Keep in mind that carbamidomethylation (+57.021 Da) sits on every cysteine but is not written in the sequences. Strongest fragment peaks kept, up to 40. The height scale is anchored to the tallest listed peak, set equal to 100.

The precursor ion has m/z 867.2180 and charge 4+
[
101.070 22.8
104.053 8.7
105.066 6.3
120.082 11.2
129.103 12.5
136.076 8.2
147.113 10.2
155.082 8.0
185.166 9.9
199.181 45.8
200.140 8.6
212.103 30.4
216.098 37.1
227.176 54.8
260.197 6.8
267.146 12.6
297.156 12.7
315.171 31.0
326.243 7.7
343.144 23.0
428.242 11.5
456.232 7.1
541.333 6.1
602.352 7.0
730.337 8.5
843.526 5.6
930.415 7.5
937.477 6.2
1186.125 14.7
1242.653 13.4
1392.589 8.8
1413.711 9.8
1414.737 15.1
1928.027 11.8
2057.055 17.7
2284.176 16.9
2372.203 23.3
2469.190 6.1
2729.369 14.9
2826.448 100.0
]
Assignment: ILVSQVPGGMLSNLENQLRDQGASDKIDQVLK
Chance of being right: 0.90
Elemental formula: C148H253N43O50S
Monoisotopic mass: 3464.8297 Da
Matched intensity: 71%
Backbone bonds with an ion: 14 of 31
Source protein: Oxaloacetate decarboxylase alpha chain (oadA, A0A0B7GW12)
Location: 291-322
Measured neutral mass: 3464.843 Da
Annotated peaks:
- y26, 2826.448
- b2, 227.176
- a2, 199.181
- int. SQ, 216.098
- int. PGG, 212.103
- int. PGGM, 343.144
- immonium Q, 101.070
- y18, 2057.055
- y20, 2284.176
- y25, 2729.369
- y21++, 1186.125
- y22++, 1242.653
- y1-H2O, 129.103
- y17, 1928.027
- y1, 147.113
- y26++, 1413.711
- immonium M, 104.053
- int. PG, 155.082
- b3, 326.243
- y5, 602.352
- y2, 260.197
- b5, 541.333
- y7, 843.526

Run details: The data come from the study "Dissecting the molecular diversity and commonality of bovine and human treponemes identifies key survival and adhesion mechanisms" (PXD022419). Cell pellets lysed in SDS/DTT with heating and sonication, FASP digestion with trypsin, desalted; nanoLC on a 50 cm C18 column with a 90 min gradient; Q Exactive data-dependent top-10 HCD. Recorded for this sample: material: cell pellet. The protein sample was treated with trypsin for digestion. Analysis was carried out on Q Exactive.